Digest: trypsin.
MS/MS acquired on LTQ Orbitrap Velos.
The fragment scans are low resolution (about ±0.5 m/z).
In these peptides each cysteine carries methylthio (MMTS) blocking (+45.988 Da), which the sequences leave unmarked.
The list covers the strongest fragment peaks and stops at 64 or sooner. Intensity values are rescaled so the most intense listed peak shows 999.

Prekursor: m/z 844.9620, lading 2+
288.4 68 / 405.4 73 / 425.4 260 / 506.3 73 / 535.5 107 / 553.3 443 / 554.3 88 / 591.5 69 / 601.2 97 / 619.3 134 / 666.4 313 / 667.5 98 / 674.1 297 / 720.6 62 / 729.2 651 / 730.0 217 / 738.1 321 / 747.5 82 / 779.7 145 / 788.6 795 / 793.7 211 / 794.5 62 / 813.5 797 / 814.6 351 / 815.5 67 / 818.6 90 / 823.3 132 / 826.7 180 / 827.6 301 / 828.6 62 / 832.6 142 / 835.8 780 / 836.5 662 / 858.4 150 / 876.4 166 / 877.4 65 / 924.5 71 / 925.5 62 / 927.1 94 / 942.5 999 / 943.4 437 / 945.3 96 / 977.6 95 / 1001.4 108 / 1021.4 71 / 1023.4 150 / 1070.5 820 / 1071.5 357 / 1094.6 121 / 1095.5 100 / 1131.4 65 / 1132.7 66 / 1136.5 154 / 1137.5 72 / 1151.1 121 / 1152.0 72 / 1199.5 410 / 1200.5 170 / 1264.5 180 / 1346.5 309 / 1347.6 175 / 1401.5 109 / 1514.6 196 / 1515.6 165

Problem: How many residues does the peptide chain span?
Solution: 13 residues in total.

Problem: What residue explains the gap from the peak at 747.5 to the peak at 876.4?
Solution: Observed 128.9, residue mass 129.0, matched to glutamate (E).

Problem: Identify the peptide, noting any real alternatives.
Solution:
1) ITQFEKEFLQHIR | 0.99

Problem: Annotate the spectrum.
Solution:
y4 553.3
y5 +L 666.4
y6 +F 813.5
y7 +E 942.5
y8 +K 1070.5
y9 +E 1199.5
y10 +F 1346.5
y10(2+) 674.1
y11(2+) +Q 738.1
y12(2+) +T 788.6
b5 619.3
b6 +K 747.5
b7 +E 876.4
b8 +F 1023.4
b9 +L 1136.5
b10 +Q 1264.5
b11 +H 1401.5
b12 +I 1514.6
y7-H2O 924.5
b5-H2O 601.2
b7-H2O 858.4
p-H2O(2+) 835.8
y4 13C 554.3
y5 13C 667.5
y6 13C 814.6
b7 13C 877.4
y7 13C 943.4
y8 13C 1071.5
b9 13C 1137.5
y9 13C 1200.5
y10 13C 1347.6
b12 13C 1515.6

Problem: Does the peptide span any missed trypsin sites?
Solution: The chain stayed uncut after K6, which makes 1.

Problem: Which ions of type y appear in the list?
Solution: y4, y5, y6, y7, y8, y9, y10, y11 and y12.